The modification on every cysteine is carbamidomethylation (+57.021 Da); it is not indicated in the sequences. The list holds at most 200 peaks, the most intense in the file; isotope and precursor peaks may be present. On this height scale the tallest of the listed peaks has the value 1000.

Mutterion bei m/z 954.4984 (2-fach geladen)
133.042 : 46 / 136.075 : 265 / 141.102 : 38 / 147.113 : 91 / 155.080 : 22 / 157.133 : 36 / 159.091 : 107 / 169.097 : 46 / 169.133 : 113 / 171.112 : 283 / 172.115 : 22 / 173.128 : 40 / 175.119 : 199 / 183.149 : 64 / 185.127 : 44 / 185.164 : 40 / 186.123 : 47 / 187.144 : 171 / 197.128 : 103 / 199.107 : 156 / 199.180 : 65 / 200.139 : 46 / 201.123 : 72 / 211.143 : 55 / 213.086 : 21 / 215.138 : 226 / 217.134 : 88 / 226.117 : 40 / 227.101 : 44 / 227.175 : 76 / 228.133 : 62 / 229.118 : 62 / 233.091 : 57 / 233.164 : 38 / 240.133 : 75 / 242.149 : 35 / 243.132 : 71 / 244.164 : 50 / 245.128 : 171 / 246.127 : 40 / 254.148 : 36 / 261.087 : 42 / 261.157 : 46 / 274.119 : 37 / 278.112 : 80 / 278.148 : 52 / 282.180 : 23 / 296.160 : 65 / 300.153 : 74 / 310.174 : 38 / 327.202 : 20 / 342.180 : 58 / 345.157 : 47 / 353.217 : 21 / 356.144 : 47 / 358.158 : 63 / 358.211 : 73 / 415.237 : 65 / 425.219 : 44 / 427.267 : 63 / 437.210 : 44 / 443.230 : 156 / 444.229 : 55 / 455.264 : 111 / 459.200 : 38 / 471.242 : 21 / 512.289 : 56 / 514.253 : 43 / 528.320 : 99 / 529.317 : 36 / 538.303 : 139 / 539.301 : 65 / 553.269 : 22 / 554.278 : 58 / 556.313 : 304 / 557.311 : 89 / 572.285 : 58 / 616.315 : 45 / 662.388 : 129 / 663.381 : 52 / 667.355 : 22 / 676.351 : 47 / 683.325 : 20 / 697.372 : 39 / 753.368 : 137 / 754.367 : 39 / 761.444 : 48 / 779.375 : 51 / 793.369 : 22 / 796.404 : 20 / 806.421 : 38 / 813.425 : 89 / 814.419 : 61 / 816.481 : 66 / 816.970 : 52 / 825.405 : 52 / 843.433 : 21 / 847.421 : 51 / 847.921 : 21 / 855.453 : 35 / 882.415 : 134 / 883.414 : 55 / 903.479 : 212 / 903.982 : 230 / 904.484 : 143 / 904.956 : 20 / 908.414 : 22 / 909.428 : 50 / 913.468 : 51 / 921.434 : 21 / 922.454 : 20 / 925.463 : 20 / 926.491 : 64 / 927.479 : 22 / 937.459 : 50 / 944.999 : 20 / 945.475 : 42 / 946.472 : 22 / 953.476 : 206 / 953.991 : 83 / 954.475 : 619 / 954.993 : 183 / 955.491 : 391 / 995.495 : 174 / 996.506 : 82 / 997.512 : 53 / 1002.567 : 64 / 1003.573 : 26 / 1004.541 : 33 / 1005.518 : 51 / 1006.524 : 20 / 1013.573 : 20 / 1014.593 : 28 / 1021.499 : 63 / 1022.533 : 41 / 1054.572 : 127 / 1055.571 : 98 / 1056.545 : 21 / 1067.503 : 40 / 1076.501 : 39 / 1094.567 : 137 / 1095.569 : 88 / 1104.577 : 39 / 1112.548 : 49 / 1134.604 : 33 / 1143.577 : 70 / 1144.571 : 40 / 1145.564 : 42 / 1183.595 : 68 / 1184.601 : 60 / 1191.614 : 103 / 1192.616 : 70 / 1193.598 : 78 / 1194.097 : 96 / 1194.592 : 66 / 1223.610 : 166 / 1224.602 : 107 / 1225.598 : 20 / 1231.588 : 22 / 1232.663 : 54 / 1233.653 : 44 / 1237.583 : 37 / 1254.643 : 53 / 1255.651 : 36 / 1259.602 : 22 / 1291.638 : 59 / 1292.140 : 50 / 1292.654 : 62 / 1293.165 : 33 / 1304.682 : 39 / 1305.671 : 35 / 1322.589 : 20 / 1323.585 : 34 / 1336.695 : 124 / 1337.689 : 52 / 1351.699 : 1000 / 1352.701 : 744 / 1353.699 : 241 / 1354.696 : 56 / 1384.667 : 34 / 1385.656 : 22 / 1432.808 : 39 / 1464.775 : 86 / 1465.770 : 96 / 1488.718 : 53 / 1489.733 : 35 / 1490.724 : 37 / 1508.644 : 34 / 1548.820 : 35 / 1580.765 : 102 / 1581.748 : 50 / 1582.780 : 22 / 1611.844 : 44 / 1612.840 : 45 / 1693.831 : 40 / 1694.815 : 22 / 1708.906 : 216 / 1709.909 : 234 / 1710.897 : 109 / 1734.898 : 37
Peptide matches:
1. TLIDELEVIEGMKFDR 0.90
PTMs: none; Monoisotopic mass: 1906.9710 Da; Precursor error: +5.9 ppm; Backbone bonds with an ion: 10 of 15; Protein: Heat shock protein 60 (100114031, A0A7M7G1E7)
Assignments:
m/z 175.119: y_1+
m/z 437.210: y_3+
m/z 753.368: y_6+
m/z 882.415: y_7+
m/z 995.495: y_8+
m/z 1094.567: y_9+
m/z 1223.610: y_10+
m/z 1336.695: y_11+
m/z 1580.765: y_13+
m/z 1693.831: y_14+
m/z 847.421: y_14++
m/z 215.138: b_2+
m/z 572.285: b_5+
m/z 814.419: b_7+
m/z 197.128: b_2-H2O+
m/z 554.278: b_5-H2O+
m/z 667.355: b_6-H2O+
m/z 796.404: b_7-H2O+
m/z 187.144: a_2+
m/z 945.475: prec-H2O++
m/z 300.153: internal-IEG
m/z 358.158: internal-IDE
m/z 471.242: internal-LIDE
m/z 754.367: y_6+ 13C
m/z 847.921: y_14++ 13C
m/z 883.414: y_7+ 13C
m/z 996.506: y_8+ 13C
m/z 997.512: y_8+ 13C2
m/z 1095.569: y_9+ 13C
m/z 1337.689: y_11+ 13C

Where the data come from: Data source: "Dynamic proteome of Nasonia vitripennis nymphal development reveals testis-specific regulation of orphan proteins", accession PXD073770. Organism(s): Nasonia vitripennis. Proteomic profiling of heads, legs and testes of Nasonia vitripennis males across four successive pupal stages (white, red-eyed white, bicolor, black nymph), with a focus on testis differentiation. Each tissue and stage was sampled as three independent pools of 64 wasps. Digestion protease: trypsin. MS instrument: Q Exactive HF.